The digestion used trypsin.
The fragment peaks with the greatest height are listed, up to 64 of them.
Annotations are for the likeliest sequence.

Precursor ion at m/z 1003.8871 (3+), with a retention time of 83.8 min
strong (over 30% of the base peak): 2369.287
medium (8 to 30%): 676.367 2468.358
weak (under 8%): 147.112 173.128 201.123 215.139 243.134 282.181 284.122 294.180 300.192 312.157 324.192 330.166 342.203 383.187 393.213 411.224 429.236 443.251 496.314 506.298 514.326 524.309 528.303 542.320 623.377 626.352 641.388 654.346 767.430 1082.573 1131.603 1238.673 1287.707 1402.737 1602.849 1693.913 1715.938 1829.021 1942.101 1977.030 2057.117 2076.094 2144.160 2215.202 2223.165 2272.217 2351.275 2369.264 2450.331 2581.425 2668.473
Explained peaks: 147.112: y_1 | 294.180: y_2 | 676.367: y_6 | 1131.603: y_11 | 1287.707: y_12 | 1402.737: y_13 | 1602.849: y_15 | 1715.938: y_16 | 1829.021: y_17 | 1942.101: y_18 | 2057.117: y_19 | 2144.160: y_20 | 2215.202: y_21 | 2272.217: y_22 | 2369.264: y_23 | 2468.358: y_24 | 2581.425: y_25 | 2668.473: y_26 | 243.134: b_2 | 342.203: b_3 | 429.236: b_4 | 542.320: b_5 | 641.388: b_6 | 2351.275: y_23-H2O | 2450.331: y_24-H2O | 324.192: b_3-H2O | 411.224: b_4-H2O | 524.309: b_5-H2O | 623.377: b_6-H2O | 215.139: a_2 | 514.326: a_5 | 173.128: internal SL-CO | 201.123: internal SL | 282.181: internal LVS-H2O | 284.122: internal PGE | 300.192: internal LVS
Possible identities: {"ELVSLVPGASDLLISLDRPTGSLPGEVFK": "99%"}
PTMs: none
Chemical formula: C136H225N33O43
Precursor error: -1.3 ppm
Share of listed intensity explained: 48%
Bond coverage: 19 of 28
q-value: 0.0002
Measured neutral mass: 3008.639 Da
Order not shown by the fragments: E1-L2, S15-L16, P19-L23, P24-V27